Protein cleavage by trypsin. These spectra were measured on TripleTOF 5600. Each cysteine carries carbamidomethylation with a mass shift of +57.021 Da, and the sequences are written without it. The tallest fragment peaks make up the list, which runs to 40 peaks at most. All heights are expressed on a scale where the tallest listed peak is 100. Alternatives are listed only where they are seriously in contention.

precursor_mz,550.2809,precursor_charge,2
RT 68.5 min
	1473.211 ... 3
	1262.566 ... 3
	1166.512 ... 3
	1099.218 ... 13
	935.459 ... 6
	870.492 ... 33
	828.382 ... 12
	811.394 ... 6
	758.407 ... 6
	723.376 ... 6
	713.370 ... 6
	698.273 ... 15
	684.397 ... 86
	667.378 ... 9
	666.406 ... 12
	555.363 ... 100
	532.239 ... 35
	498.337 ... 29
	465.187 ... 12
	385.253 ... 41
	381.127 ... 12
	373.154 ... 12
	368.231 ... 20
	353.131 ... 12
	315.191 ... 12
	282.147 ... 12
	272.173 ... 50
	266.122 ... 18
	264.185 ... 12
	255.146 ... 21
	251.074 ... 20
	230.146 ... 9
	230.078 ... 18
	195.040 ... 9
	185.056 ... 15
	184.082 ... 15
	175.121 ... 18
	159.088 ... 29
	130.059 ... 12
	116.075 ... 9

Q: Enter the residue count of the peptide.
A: 9 residues.

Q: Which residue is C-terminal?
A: R, that is, arginine.

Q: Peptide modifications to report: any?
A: Negative.

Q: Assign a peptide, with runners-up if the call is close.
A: DNWEGILPR (confidence 99%)

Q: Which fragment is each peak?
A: y1 175.121; b2 230.078; y2-NH3 255.146; y2 272.173; y3-NH3 368.231; int(WEG) 373.154; y3 385.253; y4 498.337; y5 555.363; y6-H2O 666.406; y6-NH3 667.378; y6 684.397; b6-NH3 698.273; b7 828.382; y7 870.492

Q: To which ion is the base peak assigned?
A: Ion y5 is the peak at m/z 555.363: the last 5 residues (GILPR), charge 1+.

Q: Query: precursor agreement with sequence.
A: Error in ppm: +1.3 (calculated m/z 550.2802).